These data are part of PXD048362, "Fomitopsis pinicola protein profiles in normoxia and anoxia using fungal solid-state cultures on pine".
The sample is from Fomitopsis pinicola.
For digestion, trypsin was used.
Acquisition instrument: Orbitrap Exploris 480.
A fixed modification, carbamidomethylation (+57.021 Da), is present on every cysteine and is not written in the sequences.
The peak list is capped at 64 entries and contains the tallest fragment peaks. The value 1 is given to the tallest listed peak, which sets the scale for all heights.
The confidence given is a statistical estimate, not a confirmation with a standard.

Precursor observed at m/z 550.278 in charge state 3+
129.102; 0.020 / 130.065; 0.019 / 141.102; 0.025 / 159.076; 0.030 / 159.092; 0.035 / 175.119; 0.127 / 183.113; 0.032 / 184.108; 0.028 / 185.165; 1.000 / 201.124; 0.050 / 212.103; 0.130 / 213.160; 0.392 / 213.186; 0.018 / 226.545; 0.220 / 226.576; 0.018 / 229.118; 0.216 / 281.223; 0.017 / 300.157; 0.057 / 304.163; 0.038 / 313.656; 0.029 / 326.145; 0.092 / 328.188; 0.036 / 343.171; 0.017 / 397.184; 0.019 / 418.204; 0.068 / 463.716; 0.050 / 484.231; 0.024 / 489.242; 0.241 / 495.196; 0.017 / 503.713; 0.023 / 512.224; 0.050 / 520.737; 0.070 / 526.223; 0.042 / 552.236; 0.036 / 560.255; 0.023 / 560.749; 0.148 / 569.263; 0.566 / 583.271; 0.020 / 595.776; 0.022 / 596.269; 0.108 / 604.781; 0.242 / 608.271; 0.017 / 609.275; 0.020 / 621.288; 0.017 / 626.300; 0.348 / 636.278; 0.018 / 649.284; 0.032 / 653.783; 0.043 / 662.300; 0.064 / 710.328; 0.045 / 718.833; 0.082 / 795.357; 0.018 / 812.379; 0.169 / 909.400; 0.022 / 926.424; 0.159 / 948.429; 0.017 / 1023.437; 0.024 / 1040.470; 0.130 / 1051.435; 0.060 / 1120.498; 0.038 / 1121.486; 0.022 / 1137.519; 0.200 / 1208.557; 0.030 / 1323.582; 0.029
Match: LVDLAEDSGSMDRIK [high, 85%]
Theoretical neutral mass: 1647.8138 Da | Matched intensity: 54% | Backbone bonds with an ion: 4 of 14 | Protein: mRNA 3'-end-processing protein RNA14 (DAEQUDRAFT_754000, A0A165UAC5) | Location: 88-102
Marked peaks:
129.102; 0.020 = y1-H2O / 130.065; 0.019 = unknown / 141.102; 0.025 = unknown / 159.076; 0.030 = unknown / 159.092; 0.035 = unknown / 175.119; 0.127 = unknown / 183.113; 0.032 = unknown / 184.108; 0.028 = unknown / 185.165; 1.000 = a2 / 201.124; 0.050 = DL-CO internal / 212.103; 0.130 = unknown / 213.160; 0.392 = b2 / 213.186; 0.018 = unknown / 226.545; 0.220 = unknown / 226.576; 0.018 = unknown / 229.118; 0.216 = DL internal / 281.223; 0.017 = unknown / 300.157; 0.057 = DLA internal / 304.163; 0.038 = unknown / 313.656; 0.029 = unknown / 326.145; 0.092 = unknown / 328.188; 0.036 = b3 / 343.171; 0.017 = unknown / 397.184; 0.019 = unknown / 418.204; 0.068 = unknown / 463.716; 0.050 = unknown / 484.231; 0.024 = unknown / 489.242; 0.241 = unknown / 495.196; 0.017 = unknown / 503.713; 0.023 = unknown / 512.224; 0.050 = unknown / 520.737; 0.070 = unknown / 526.223; 0.042 = unknown / 552.236; 0.036 = unknown / 560.255; 0.023 = y10-H2O++ / 560.749; 0.148 = y10-NH3++ / 569.263; 0.566 = y10++ / 583.271; 0.020 = unknown / 595.776; 0.022 = y11-H2O++ / 596.269; 0.108 = y11-NH3++ / 604.781; 0.242 = y11++ / 608.271; 0.017 = unknown / 609.275; 0.020 = unknown / 621.288; 0.017 = unknown / 626.300; 0.348 = unknown / 636.278; 0.018 = unknown / 649.284; 0.032 = unknown / 653.783; 0.043 = unknown / 662.300; 0.064 = unknown / 710.328; 0.045 = y13-NH3++ / 718.833; 0.082 = y13++ / 795.357; 0.018 = unknown / 812.379; 0.169 = unknown / 909.400; 0.022 = unknown / 926.424; 0.159 = unknown / 948.429; 0.017 = unknown / 1023.437; 0.024 = unknown / 1040.470; 0.130 = unknown / 1051.435; 0.060 = unknown / 1120.498; 0.038 = y10-NH3 / 1121.486; 0.022 = unknown / 1137.519; 0.200 = y10 / 1208.557; 0.030 = y11 / 1323.582; 0.029 = unknown